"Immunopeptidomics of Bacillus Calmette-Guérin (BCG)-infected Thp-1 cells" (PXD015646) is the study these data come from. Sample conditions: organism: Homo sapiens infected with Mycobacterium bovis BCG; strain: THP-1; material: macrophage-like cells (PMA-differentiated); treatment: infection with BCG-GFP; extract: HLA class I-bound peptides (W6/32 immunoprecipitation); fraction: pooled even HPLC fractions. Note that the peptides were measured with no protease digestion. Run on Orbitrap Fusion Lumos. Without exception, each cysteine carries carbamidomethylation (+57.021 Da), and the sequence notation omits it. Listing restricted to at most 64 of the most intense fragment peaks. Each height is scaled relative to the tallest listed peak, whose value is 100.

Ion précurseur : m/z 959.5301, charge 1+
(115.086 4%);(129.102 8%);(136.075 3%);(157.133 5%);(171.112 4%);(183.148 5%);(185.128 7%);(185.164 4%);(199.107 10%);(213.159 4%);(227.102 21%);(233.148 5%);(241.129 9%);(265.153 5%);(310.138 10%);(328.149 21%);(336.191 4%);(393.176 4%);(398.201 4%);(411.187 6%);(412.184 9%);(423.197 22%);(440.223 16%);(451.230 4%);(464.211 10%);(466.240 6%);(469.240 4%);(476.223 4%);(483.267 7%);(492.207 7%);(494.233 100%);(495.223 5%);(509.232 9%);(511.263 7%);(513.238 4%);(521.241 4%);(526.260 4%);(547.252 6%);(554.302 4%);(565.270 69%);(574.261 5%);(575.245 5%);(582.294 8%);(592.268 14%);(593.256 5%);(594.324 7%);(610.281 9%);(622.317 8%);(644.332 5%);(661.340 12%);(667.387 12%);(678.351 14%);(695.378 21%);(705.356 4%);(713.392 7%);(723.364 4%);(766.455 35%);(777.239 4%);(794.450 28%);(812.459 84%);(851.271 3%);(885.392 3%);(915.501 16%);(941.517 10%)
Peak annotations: y2 265.153 | b4-NH3 423.197 | b4 440.223 | a5 483.267 | b5-NH3 494.233 | b5 511.263 | a6 554.302 | b6-NH3 565.270 | b6 582.294 | a7 667.387 | b7-NH3 678.351 | b7 695.378 | a8 766.455 | b8 794.450 | precursor-H2O 941.517
Candidate peptides:
* [Gln->pyro-Glu]-QATRAALVF (high, 99%)
Elemental formula: C44H70N12O12
Theoretical neutral mass: 958.5236 Da
Precursor mass error: -0.8 ppm
Explained intensity: 47%
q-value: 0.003
From protein: Solute carrier family 15 member 3 (SLC15A3, Q8IY34)
Residues: 71-79
Measured neutral mass: 958.523 Da